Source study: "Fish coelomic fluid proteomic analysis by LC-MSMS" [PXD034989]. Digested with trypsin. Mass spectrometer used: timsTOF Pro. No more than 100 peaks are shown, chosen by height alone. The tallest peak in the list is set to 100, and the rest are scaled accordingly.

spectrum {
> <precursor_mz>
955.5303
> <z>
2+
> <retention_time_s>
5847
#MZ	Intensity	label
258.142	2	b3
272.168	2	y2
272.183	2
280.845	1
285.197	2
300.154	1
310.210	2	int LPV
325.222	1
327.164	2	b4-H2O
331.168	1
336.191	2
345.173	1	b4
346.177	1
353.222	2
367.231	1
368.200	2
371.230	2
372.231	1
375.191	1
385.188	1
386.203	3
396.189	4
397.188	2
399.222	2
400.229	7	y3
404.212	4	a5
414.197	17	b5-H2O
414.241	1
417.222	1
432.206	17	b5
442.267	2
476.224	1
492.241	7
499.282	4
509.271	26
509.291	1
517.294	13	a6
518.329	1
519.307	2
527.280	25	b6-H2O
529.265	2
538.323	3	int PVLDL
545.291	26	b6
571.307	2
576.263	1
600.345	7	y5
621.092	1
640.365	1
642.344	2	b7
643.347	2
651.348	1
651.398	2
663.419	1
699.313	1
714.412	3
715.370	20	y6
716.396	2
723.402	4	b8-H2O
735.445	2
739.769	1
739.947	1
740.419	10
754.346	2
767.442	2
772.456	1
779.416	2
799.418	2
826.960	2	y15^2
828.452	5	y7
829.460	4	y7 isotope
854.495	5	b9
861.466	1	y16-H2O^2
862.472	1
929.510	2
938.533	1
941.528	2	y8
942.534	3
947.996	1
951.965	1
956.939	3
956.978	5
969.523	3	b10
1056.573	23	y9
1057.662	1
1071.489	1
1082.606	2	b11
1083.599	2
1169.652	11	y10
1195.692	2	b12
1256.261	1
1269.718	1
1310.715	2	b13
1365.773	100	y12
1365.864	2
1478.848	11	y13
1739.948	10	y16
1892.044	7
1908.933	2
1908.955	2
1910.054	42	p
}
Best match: GISSSLPVLDLIDSIQPR, 99%
Modified residues: none
Chemical formula: C84H144N22O28
Monoisotopic mass: 1909.0520 Da
Error: -3.1 ppm
Share of listed intensity explained: 70%
Cleavages seen: 14 of 17
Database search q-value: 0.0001
From protein: Plastin-3 (LOC106604087, A0ABM3ERR7)